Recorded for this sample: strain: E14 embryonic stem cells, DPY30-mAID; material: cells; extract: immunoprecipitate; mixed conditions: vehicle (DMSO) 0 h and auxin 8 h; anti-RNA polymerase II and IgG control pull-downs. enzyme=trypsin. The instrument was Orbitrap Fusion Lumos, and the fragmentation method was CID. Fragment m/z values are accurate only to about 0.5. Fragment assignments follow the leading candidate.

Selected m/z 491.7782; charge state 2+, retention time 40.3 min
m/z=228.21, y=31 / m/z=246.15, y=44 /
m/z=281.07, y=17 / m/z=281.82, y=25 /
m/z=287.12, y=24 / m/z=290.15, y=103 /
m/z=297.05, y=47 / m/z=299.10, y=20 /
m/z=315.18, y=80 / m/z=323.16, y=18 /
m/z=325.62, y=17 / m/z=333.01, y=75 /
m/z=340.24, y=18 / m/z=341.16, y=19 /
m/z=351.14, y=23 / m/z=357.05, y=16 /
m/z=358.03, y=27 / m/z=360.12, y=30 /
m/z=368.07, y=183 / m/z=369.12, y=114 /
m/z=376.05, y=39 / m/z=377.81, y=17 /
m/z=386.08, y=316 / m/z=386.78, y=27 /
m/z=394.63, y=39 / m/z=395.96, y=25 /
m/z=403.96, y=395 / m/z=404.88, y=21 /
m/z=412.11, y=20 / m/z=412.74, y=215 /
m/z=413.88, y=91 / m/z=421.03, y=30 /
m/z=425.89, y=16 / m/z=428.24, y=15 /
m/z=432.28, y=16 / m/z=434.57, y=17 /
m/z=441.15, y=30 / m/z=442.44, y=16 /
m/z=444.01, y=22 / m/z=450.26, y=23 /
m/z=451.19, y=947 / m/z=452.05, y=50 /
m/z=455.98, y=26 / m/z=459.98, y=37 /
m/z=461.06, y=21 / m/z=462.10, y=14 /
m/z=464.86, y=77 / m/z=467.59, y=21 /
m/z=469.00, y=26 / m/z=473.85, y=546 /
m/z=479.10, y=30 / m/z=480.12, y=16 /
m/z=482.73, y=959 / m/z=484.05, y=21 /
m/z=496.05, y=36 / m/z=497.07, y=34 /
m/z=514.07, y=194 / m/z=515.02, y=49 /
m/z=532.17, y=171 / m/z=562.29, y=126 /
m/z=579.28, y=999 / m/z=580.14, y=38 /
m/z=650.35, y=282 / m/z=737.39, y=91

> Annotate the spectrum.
{"579.28": "y2", "482.73": "p-H2O^2", "451.19": "y1", "386.08": "b5-H2O", "650.35": "y3", "412.74": "y5^2", "514.07": "b6-H2O", "532.17": "b6", "562.29": "y2-NH3", "737.39": "y4", "315.18": "b4-H2O", "333.01": "b4", "452.05": "y1 M+1", "515.02": "b6-H2O M+1", "246.15": "b3", "580.14": "y2 M+1"}

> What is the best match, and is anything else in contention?
TGSSAQK(tmtpro)
Confidence: near certain

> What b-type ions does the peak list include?
b3, b4 and b6.

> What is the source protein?
DNA-directed RNA polymerase II subunit RPB1 (Polr2a, P08775), residues 752 to 758.

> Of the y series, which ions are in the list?
y1, y2, y3, y4 and y5.